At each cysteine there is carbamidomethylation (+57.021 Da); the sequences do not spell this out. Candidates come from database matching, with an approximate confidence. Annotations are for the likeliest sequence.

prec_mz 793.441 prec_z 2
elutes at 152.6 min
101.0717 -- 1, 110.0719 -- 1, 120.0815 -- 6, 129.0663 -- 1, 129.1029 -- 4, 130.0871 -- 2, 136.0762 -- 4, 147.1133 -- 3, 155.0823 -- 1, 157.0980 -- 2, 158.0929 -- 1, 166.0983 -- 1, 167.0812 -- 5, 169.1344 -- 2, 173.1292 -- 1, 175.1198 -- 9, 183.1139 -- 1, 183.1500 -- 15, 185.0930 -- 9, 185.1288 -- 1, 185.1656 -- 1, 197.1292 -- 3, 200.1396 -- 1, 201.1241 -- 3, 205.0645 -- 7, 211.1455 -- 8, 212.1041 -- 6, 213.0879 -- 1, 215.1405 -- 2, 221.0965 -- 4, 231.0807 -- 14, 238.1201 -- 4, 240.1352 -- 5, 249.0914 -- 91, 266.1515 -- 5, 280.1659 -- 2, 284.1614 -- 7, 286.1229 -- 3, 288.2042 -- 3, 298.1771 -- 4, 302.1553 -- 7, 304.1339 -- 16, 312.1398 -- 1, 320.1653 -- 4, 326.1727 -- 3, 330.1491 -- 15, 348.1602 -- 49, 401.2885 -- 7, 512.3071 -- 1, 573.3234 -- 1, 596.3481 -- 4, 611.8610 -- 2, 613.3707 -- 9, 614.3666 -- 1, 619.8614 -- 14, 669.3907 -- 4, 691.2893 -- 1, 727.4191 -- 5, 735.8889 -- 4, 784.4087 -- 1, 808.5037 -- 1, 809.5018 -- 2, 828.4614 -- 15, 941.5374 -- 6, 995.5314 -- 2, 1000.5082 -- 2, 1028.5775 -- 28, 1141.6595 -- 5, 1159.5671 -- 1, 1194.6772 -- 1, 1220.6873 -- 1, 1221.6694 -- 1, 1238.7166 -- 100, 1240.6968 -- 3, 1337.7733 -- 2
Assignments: 175.1198 y1+ +R | 288.2042 y2+ +L | 401.2885 y3+ +L | 613.3707 y5+ +PD | 727.4191 y6+ +N | 828.4614 y7+ +T | 941.5374 y8+ +I | 1028.5775 y9+ +S | 1141.6595 y10+ +I | 1238.7166 y11+ +P | 619.8614 y11++ | 1337.7733 y12+ +V | 669.3907 y12++ | 249.0914 b2+ +M[Oxidation]T | 348.1602 b3+ +V | 158.0929 y1-NH3+ | 596.3481 y5-NH3+ | 185.0930 b2-CH4SO+ | 231.0807 b2-H2O+ | 284.1614 b3-CH4SO+ | 330.1491 b3-H2O+ | 221.0965 a2+ | 320.1653 a3+ | 169.1344 int VP-CO | 173.1292 int TV-CO | 183.1139 int TV-H2O | 183.1500 int PI-CO | 197.1292 int VP | 201.1241 int TV | 211.1455 int PI | 212.1041 int NP | 213.0879 int PD | 215.1405 int IT | 280.1659 int TVP-H2O | 298.1771 int TVP | 326.1727 int PDL | 512.3071 int PISIT
Suggested sequence: M[Oxidation]TVPISITNPDLLR
ID confidence: 0.99
PTMs: oxidation on M1
Formula: C69H120N18O22S
Theoretical neutral mass: 1584.8545 Da
Bonds covered: 11 of 13
Species: Homo sapiens
Measured neutral mass: 1584.867 Da

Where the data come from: Taxonomy: Homo sapiens. The sample: method: Q Exactive, LC-MS/MS. Digestion was done with trypsin. Fragmented using HCD.